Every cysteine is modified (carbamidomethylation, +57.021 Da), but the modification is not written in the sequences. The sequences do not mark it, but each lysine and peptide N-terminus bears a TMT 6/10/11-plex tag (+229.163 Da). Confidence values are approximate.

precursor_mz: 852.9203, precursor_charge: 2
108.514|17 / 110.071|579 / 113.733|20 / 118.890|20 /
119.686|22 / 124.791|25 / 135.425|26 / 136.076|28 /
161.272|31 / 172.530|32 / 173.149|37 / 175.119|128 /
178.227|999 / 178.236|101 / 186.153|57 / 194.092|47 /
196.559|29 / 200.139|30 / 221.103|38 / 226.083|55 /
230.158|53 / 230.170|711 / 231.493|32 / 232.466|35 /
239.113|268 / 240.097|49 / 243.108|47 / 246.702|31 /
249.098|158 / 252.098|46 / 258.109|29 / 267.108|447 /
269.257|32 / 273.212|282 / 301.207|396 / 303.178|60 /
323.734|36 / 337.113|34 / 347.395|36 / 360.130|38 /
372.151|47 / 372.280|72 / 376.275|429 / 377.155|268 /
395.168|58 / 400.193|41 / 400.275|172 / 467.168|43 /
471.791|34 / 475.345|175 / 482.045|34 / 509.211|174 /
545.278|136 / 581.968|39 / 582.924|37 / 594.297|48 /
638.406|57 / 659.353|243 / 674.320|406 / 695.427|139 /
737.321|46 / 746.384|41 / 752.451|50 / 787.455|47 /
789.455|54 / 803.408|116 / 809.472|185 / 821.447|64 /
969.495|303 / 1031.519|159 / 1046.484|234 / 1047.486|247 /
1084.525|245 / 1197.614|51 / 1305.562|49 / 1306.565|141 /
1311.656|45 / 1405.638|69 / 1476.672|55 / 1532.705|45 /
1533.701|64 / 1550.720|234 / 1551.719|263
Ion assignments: y1 175.12 | tag ion 230.17 | a1 273.21 | b1 301.21 | y2 303.18 | internal EQN 372.15 | a2 372.28 | y3-NH3 400.19 | b2 400.28 | y4 545.28 | b5 659.35 | y5 674.32 | b6 746.38 | b7 803.41 | b9 1031.52 | y9 1046.48 | y9 iso1 1047.49 | y12 1305.56
ID: AVGSDSGLDEQNQR [confident, 99%]
Modified residues: only the fixed ones
Chemical formula: C65[13C]4H114N21[15N]O28
Monoisotopic mass: 1703.8277 Da
Intensity explained: 33%
Bond coverage: 9 of 13
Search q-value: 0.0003
Protein match: TIMP metallopeptidase inhibitor 2 (Cep295nl, A0A8I6A1H9)
Location: 92-105
Species: Rattus norvegicus
Order not shown by the fragments: G3-D5, L8-D9, Q11-N12

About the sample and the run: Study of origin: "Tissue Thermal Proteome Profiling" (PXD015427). The biological source of the sample is Rattus norvegicus. Digestion protease: trypsin. The fragmentation method was HCD, and the measurements were made on Q Exactive.